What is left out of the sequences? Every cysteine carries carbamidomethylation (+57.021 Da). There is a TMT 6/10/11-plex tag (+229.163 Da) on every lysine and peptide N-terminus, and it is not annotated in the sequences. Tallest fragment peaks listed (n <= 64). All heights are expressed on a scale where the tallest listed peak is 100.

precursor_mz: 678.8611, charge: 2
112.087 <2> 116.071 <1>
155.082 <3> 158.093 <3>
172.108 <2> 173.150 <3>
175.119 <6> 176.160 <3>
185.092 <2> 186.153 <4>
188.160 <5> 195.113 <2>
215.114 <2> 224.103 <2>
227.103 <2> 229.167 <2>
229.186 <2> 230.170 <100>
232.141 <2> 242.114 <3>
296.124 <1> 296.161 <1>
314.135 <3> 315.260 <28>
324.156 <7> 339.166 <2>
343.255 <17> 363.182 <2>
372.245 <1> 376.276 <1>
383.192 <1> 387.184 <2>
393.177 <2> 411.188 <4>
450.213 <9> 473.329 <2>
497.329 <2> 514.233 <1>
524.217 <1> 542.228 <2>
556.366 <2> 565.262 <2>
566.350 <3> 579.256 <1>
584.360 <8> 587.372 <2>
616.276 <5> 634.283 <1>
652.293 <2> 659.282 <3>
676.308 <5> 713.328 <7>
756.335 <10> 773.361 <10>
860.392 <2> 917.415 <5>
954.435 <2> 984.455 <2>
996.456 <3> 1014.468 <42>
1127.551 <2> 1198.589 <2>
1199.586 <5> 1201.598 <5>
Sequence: IPGSPPESMGR, probability 0.99
Modified residues: only the fixed ones; Monoisotopic mass: 1355.7070 Da; Mass error: +0.5 ppm; Share of listed intensity explained: 81%; Bonds covered: 10 of 10; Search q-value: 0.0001; Source protein: Rab GDP dissociation inhibitor beta (GDI2, P50395); Species: Homo sapiens; Measured neutral mass: 1355.708 Da
Peak labels: {"imm R-NH3": 112.087, "int(PG)": 155.082, "y1-NH3": 158.093, "y1": 175.119, "int(SP)": 185.092, "int(PP)": 195.113, "y2-NH3": 215.114, "int(PGS-H2O)": 224.103, "int(PE)": 227.103, "tag ion": 230.170, "y2": 232.141, "int(PGS)": 242.114, "int(PES-H2O)": 296.124, "int(PES)": 314.135, "a1": 315.260, "int(PPE)": 324.156, "int(PGSP)": 339.166, "b1": 343.255, "y3": 363.182, "y7++": 387.184, "int(SPPE)": 411.188, "y4": 450.213, "b3": 497.329, "int(PPESM)": 542.228, "a4": 556.366, "int(PGSPPE)": 565.262, "b4-H2O": 566.350, "y5": 579.256, "b4": 584.360, "y6-NH3": 659.282, "y6": 676.308, "y7-NH3": 756.335, "y7": 773.361, "y8": 860.392, "y9": 917.415, "y10-H2O": 996.456, "y10": 1014.468}

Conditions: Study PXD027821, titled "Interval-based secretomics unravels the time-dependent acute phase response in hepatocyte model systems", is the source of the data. The sample was obtained from Homo sapiens. Proteolysis: trypsin. Note that the instrument was Q Exactive.